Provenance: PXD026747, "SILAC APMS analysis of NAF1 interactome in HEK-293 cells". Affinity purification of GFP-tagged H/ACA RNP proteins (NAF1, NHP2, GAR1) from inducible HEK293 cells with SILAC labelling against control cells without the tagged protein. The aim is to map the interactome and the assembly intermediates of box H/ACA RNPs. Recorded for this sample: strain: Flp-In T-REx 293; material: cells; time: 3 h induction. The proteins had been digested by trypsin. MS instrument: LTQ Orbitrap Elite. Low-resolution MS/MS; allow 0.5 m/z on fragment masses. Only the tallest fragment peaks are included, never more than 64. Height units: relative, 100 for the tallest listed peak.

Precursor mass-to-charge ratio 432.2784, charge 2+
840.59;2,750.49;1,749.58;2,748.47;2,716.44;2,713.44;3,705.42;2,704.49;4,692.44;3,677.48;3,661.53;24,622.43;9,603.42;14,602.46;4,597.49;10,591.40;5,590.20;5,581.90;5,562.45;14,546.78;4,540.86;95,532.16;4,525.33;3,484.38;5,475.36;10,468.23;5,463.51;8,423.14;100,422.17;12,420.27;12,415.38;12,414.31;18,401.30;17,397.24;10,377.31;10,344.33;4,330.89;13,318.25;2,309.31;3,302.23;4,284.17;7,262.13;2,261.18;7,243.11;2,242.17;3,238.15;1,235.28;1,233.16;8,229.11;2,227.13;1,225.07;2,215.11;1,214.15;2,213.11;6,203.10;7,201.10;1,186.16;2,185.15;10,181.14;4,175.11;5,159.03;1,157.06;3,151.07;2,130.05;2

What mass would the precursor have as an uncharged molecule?
Multiplying (m/z − 1.00728) by 2 gives a neutral mass of 862.542 Da.

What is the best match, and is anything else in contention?
- TTVVAQLK(+4.03): fairly confident, 95%

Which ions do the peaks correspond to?
- a_2, 175.11
- b_2-H2O, 185.15
- b_2, 203.10
- b_3-H2O, 284.17
- b_3, 302.23
- b_4, 401.30
- parent-H2O++, 423.14
- y_4, 463.51
- y_5, 562.45
- y_6, 661.53
- b_7, 713.44